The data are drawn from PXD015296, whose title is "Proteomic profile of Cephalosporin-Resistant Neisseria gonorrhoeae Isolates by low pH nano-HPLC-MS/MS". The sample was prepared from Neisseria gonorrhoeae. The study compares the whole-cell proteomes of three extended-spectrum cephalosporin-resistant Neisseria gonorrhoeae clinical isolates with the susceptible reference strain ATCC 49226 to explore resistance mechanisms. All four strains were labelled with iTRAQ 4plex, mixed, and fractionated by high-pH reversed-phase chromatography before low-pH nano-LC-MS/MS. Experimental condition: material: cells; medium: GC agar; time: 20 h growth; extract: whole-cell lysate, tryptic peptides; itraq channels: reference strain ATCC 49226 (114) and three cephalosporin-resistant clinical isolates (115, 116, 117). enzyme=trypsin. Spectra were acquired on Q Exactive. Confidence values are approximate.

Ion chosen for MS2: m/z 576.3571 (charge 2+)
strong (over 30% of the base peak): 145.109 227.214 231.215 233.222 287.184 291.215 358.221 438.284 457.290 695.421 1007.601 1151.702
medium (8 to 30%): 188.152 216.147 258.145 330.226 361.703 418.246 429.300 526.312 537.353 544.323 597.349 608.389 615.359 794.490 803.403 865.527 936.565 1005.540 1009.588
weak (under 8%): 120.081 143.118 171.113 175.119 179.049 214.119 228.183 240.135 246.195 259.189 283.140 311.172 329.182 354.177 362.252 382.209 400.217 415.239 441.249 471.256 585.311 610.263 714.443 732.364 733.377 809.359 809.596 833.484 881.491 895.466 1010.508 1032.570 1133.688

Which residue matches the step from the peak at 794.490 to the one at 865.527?
The gap is 71.037, which matches alanine (A), residue mass 71.037.

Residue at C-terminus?
Lysine, K.

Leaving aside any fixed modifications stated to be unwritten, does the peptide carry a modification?
Yes: an iTRAQ 4-plex tag on the N-terminus and an iTRAQ 4-plex tag on K9.

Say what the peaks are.
y1 +K(itraq4) = 291.22 | y2 +F = 438.28 | y3 +V = 537.35 | y4 +A = 608.39 | y5 +S = 695.42 | y6 +V = 794.49 | y7 +A = 865.53 | y8 +A = 936.57 | b1 +(itraq4)-A = 216.15 | b2 +A = 287.18 | b3 +A = 358.22 | b4 +V = 457.29 | b5 +S = 544.32 | b6 +A = 615.36 | b5-H2O = 526.31 | b6-H2O = 597.35 | a1 = 188.15 | a2 = 259.19 | a3 = 330.23 | precursor = 1151.70 | internal AV-CO = 143.12 | internal AV = 171.11 | internal AVS-H2O = 240.14 | internal AVS = 258.15 | internal AAVS = 329.18 | F immonium = 120.08 | whole tag = 145.11

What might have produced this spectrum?
(itraq4)-AAAVSAVFK(itraq4)
Match confidence: 99%